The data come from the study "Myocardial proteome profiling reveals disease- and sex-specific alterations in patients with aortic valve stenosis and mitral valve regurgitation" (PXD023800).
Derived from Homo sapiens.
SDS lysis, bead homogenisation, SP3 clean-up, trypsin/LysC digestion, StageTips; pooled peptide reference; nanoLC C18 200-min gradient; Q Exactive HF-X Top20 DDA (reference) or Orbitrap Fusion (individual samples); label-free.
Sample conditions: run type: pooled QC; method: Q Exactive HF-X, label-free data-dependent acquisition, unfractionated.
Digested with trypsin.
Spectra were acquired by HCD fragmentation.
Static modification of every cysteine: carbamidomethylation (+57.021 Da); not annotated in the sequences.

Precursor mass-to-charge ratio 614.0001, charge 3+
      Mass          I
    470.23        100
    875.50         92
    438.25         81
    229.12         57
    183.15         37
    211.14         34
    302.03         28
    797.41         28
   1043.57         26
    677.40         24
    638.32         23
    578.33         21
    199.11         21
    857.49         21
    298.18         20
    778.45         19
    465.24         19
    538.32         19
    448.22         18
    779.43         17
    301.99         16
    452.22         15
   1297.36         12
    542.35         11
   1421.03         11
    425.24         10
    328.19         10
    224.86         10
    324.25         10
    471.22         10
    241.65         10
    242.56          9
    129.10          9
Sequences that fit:
1) LDVPISGDPAPTVIW(+3.99)QK	90%
Molecular formula: C84H134N20O26
Calculated monoisotopic mass: 1838.9778 Da
From protein: Myosin-binding protein C, cardiac-type (MYBPC3, Q14896)
Location: 669-685
Annotation:
| m/z | ion |
|---|---|
| 129.10 | y1-18 |
| 183.15 | internal PI-28 |
| 199.11 | internal PT |
| 211.14 | internal PI |
| 229.12 | b2 |
| 298.18 | internal PIS |
| 328.19 | b3 |
| 425.24 | b4 |
| 438.25 | y7^2 |
| 448.22 | y3-17 |
| 465.24 | y3 |
| 470.23 | internal PISGD |
| 538.32 | b5 |
| 578.33 | y4 |
| 677.40 | y5 |
| 778.45 | y6 |
| 797.41 | b8 |
| 857.49 | y7-18 |
| 875.50 | y7 |
| 1043.57 | y9 |